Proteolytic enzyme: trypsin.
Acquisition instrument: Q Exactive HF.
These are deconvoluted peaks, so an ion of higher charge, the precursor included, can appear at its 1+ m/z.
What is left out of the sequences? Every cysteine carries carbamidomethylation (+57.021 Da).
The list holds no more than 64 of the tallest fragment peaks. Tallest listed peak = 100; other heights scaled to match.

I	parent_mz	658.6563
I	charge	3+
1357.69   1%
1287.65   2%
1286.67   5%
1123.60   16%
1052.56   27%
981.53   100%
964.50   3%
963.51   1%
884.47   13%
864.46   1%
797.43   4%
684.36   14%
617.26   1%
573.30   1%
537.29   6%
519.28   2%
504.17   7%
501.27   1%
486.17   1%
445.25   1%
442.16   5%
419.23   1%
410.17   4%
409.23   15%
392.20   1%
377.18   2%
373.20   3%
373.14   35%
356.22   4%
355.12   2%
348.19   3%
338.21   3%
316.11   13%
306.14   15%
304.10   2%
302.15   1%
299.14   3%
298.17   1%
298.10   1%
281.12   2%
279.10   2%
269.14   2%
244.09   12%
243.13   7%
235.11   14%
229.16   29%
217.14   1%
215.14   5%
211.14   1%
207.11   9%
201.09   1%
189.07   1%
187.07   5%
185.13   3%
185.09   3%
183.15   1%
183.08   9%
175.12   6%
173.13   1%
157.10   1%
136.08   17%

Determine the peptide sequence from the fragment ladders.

With m/z 658.6563 and charge 3+, the precursor has a neutral mass of 1972.947 Da.

y ladder, starting at 19.018 for water plus a proton, read from the C-terminus:
y1 175.12: +156.10 = R
y3 409.23: +234.11 = a mass that would fit A + Y, or F + S, or H + P
y4 537.29: +128.06 = Q
y5 684.36: +147.07 = F
y6 797.43: +113.07 = L/I
y7 884.47: +87.04 = S
y8 981.53: +97.06 = P
y9 1052.56: +71.03 = A
y10 1123.60: +71.04 = A
y11 1286.67: +163.07 = Y
y12 1357.69: +71.02 = A
Step from the final y ion to the whole peptide (MH+): 616.26 = a gap of unknown composition

Start at 1.007 (a proton) and follow the b series from the N-terminus:
b2 201.09: +200.08 = a mass that would fit A + E
b3 316.11: +115.02 = D
b4 373.14: +57.03 = G
b5 504.17: +131.03 = M
b6 617.26: +113.09 = L/I

Combined: <200.08>DGMLAYAAPSLFQ<234.11>R. These steps give only the mass of each gap. L = Leu or Ile.

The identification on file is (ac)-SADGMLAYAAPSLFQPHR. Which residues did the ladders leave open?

(ac)-SA weighs 200.080, for the gap of 200.08.
PH weighs 234.112, for the gap of 234.11.
Calculated mass 1972.947 Da; observed 1972.947 Da.

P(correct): 0.99
Peak identities: 136.08 Imm-Y, 157.10 internal PS-CO, 175.12 y1, 183.08 b2-H2O, 185.09 internal PS, 185.13 internal LA, 187.07 internal AD, 189.07 internal GM, 201.09 b2, 207.11 internal AY-CO, 235.11 internal AY, 244.09 internal ADG, 298.10 b3-H2O, 298.17 internal PSL, 302.15 internal GML, 304.10 internal DGM, 306.14 internal AYA, 316.11 b3, 348.19 internal LAY, 355.12 b4-H2O, 373.14 b4, 377.18 internal AYAA, 392.20 y3-NH3, 409.23 y3, 419.23 internal LAYA, 445.25 internal PSLF, 486.17 b5-H2O, 504.17 b5, 519.28 y4-H2O, 537.29 y4, 573.30 internal PSLFQ, 617.26 b6, 684.36 y5, 797.43 y6, 884.47 y7, 963.51 y8-H2O, 964.50 y8-NH3, 981.53 y8, 1052.56 y9, 1123.60 y10, 1286.67 y11, 1357.69 y12